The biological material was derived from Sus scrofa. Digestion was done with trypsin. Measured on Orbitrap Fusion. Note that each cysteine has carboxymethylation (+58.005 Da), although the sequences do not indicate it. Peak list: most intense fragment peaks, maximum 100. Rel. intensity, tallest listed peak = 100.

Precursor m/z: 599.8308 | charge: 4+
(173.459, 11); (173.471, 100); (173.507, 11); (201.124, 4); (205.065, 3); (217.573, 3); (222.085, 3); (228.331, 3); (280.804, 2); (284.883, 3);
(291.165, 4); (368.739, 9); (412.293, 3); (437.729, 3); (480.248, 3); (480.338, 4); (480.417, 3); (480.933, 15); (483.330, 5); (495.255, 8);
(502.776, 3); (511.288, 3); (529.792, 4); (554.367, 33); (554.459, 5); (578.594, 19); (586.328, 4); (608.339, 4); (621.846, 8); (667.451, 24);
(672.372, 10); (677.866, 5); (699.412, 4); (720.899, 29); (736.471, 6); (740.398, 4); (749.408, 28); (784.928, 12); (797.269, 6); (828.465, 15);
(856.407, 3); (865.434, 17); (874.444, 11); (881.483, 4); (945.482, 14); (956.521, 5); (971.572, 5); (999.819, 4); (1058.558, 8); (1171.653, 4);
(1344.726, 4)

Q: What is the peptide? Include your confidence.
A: KGLIAAICAGPTALLAHEIGFGSK (99%)

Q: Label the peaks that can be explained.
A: b6 = 554.37, y14 2+ = 720.90, y15 2+ = 749.41, b7 = 667.45, y17 2+ = 865.43, b8 = 828.47, y14 3+ = 480.93, y9 = 945.48, y16 2+ = 784.93, y8 = 874.44, y13 2+ = 672.37, y10 = 1058.56, y5 = 495.26, y12 2+ = 621.85, b5 = 483.33, b10 = 956.52, y11 2+ = 586.33, y11 = 1171.65, y3 = 291.17, y15-H2O 2+ = 740.40, y6 = 608.34, b4 = 412.29, y8 2+ = 437.73